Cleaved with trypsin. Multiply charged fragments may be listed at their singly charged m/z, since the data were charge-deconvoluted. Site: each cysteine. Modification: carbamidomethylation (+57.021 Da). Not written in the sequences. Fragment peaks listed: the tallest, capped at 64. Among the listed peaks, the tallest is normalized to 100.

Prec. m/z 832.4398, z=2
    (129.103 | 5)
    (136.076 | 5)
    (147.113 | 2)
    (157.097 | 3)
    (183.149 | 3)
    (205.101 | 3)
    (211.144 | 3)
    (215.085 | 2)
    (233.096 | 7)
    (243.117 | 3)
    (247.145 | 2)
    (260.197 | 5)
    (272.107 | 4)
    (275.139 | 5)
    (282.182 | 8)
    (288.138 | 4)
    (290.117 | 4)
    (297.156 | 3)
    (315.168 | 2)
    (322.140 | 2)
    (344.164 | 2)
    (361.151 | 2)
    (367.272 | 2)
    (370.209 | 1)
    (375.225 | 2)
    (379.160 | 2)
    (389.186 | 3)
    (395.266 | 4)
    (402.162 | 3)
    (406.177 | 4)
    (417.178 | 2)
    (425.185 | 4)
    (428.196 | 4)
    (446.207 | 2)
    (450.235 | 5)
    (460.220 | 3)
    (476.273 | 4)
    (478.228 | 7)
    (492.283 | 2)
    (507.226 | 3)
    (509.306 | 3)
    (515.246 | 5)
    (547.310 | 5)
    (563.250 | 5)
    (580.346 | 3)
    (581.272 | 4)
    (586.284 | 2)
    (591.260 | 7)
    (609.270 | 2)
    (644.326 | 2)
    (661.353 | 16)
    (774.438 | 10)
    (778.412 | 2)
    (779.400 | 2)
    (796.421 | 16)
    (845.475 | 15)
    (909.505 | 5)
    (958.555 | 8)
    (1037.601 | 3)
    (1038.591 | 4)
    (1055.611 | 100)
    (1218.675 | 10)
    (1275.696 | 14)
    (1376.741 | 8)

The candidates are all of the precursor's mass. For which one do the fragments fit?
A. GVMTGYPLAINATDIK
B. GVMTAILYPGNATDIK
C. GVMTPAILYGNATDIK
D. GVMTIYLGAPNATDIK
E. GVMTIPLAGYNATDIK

Selected: A, GVMTGYPLAINATDIK. Matched ions (b and y): 18 for A, 12 for B, 11 for C, 12 for D and 11 for E.

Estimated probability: 99%
Fragment annotation:
* 147.113 = y1+
* 260.197 = y2+
* 375.225 = y3+
* 476.273 = y4+
* 547.310 = y5+
* 661.353 = y6+
* 774.438 = y7+
* 845.475 = y8+
* 958.555 = y9+
* 1055.611 = y10+
* 1218.675 = y11+
* 1275.696 = y12+
* 1376.741 = y13+
* 157.097 = b2+
* 288.138 = b3+
* 389.186 = b4+
* 446.207 = b5+
* 609.270 = b6+
* 644.326 = y6-NH3+
* 1037.601 = y10-H2O+
* 1038.591 = y10-NH3+
* 428.196 = b5-H2O+
* 591.260 = b6-H2O+
* 129.103 = a2+
* 581.272 = a6+
* 183.149 = int. PL-CO
* 205.101 = int. MT-CO
* 211.144 = int. PL
* 215.085 = int. MT-H2O
* 233.096 = int. MT
* 272.107 = int. MTG-H2O
* 282.182 = int. PLA
* 290.117 = int. MTG
* 322.140 = int. TGY
* 370.209 = int. AINA
* 395.266 = int. PLAI
* 402.162 = int. NATD
* 509.306 = int. PLAIN
* 580.346 = int. PLAINA
* 136.076 = immonium Y